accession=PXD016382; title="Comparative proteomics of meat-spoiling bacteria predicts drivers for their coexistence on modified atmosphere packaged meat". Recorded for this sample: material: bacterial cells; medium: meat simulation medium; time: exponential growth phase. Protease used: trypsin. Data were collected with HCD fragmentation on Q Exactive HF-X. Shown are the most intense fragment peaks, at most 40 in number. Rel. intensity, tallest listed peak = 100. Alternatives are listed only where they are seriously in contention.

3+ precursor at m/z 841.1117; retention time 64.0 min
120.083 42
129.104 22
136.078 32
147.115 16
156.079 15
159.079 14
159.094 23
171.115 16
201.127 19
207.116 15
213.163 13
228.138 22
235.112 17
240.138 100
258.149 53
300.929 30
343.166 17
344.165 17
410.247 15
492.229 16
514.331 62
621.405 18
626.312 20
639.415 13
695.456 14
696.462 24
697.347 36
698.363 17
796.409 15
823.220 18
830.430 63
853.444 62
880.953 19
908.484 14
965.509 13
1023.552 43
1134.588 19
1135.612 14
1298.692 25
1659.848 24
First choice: GTVLGFWTPTYFQGIGVAGYHLH [0.90]
PTMs: none; Calculated monoisotopic mass: 2520.2590 Da; Error: +21.5 ppm; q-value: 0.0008; Protein: Alpha-acetolactate decarboxylase (budA, A0A1D2KW41); Observed mass: 2520.313 Da; Order not fixed by the main ion series: G1-T2, L4-W7, P9-Y11, F12-Q13, G14-I15, G16-V17, G19-L22
Fragment matches: 120.08 [F immonium] | 136.08 [Y immonium] | 156.08 [y1] | 159.08 [b2] | 159.09 [W immonium] | 171.12 [internal LG] | 201.13 [internal TV] | 213.16 [internal VL] | 228.14 [internal GIG] | 240.14 [b3-H2O] | 258.15 [b3] | 410.25 [b5-H2O] | 492.23 [internal GFWT] | 626.31 [y5] | 697.35 [y6] | 830.43 [y15^2+] | 853.44 [y8] | 880.95 [y16^2+] | 1023.55 [y10] | 1134.59 [y11-NH3] | 1298.69 [y12] | 1659.85 [y15]